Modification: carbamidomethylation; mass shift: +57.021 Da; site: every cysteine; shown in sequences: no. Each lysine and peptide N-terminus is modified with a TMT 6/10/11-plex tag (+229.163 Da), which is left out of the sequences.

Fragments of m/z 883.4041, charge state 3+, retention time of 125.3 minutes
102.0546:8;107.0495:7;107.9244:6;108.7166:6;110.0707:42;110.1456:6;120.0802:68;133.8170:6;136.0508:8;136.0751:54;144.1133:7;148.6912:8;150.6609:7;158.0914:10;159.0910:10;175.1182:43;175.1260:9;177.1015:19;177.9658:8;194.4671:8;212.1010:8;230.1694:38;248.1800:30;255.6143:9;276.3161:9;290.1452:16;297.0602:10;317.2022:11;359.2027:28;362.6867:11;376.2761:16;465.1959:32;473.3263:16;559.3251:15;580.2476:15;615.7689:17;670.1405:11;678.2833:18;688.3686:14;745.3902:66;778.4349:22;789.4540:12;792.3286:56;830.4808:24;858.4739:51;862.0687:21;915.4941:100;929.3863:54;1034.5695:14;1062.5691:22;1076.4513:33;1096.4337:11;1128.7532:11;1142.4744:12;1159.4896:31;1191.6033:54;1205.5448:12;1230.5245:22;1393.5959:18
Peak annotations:
m/z 175.1182: y(1)
m/z 290.1452: y(2)
m/z 678.2833: y(5)
m/z 792.3286: y(6)
m/z 929.3863: y(7)
m/z 465.1959: y(7)(2+)
m/z 1076.4513: y(8)
m/z 317.2022: b(1)
m/z 559.3251: b(3)
m/z 688.3686: b(4)
m/z 745.3902: b(5)
m/z 858.4739: b(6)
m/z 915.4941: b(7)
m/z 1062.5691: b(8)
m/z 1191.6033: b(9)
m/z 158.0914: y(1)-NH3
m/z 1159.4896: y(9)-CH4SO
m/z 1230.5245: y(10)-CH4SO
m/z 1393.5959: y(11)-CH4SO
m/z 830.4808: a(6)
m/z 1034.5695: a(8)
m/z 862.0687: parent-CH4SO(3+)
m/z 102.0546: Imm-E
m/z 110.0707: Imm-H
m/z 120.0802: Imm-F
m/z 136.0751: Imm-Y
m/z 230.1694: tag ion
Sequence: SLEEGLGFEYAM(ox)FHNCVEDR
Assignment confidence: confident, 99%
PTMs: oxidation on M12; Theoretical neutral mass: 2647.1886 Da; Matched intensity: 71%; Bonds covered: 14 of 19; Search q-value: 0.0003; Protein match: Acyl-coenzyme A thioesterase THEM4 (THEM4, A0ABI7ZE61); Position in protein: 173-192; Neutral mass: 2647.190 Da; Stretches of unproven order: L2-E3, Y10-M12, C16-E18

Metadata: The sample was prepared from Felis catus. Tissue bead-beaten in RIPA, spiked with beta-lactoglobulin, reduced, alkylated, acetone precipitated, trypsin/Lys-C digested, TMT 6-plex labelled, pooled, RP and SCX cleaned; nanoLC-MS/MS on Orbitrap Fusion Lumos, three injections per TMT set. Experimental condition: material: kidney cortex. Digestion was done with trypsin. Measured on Orbitrap Fusion Lumos.